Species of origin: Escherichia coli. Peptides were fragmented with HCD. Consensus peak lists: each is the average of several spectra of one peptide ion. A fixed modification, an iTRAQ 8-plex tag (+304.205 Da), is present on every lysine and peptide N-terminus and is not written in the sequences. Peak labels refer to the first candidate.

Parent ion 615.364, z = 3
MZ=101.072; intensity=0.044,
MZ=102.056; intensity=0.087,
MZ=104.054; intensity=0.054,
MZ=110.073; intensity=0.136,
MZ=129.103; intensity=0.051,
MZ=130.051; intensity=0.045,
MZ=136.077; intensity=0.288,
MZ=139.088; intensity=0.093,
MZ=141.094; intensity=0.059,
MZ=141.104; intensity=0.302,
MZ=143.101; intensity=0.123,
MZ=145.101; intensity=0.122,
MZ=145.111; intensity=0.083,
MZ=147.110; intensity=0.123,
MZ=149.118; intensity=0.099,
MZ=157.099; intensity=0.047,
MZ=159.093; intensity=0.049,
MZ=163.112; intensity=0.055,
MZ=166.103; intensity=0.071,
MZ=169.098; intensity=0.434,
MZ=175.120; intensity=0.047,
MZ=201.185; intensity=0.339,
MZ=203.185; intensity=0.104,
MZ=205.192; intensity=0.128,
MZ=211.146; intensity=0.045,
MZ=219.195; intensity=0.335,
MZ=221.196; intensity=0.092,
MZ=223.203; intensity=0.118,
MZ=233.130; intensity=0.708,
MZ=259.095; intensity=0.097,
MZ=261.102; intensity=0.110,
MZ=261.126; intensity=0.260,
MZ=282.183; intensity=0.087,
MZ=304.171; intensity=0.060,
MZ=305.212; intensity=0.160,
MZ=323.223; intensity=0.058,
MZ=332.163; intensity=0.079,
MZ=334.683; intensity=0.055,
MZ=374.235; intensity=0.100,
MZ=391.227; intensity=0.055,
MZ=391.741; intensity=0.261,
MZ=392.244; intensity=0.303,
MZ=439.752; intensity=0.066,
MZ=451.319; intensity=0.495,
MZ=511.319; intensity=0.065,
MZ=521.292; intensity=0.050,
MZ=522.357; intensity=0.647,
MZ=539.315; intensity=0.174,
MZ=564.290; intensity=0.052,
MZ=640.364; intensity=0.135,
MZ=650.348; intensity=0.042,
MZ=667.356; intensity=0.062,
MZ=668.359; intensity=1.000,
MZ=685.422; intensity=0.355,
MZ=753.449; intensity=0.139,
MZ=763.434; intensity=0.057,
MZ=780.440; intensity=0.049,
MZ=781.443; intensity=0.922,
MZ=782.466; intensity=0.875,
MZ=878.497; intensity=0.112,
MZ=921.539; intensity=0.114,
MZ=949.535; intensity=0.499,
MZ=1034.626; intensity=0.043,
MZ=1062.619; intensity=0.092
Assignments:
102.056,Imm-E
136.077,Imm-Y
141.104,internal-PA-CO
169.098,internal-PA
211.146,internal-LP
233.130,internal-PY-CO
261.126,internal-PY
282.183,internal-LPA
305.212,cleaved tag
332.163,internal-PYA
391.741,y4++
392.244,b1
451.319,y1
511.319,a2
522.357,y2
539.315,b2
640.364,a3
650.348,b3-H2O
668.359,b3
685.422,y3
753.449,a4
763.434,b4-H2O
781.443,b4
878.497,b5
921.539,a6
949.535,b6
1034.626,a7
1062.619,b7
First choice: SFELPALPYAK
Assignment confidence: very strong, 99%
Other candidates: none close
Modifications: only the fixed ones; Calculated monoisotopic mass: 1843.0705 Da; Cleavages seen: 10 of 10; Source protein: Superoxide dismutase [Fe] (sodB, P0AGD3); Organism: Escherichia coli; Order not fixed by the main ion series: none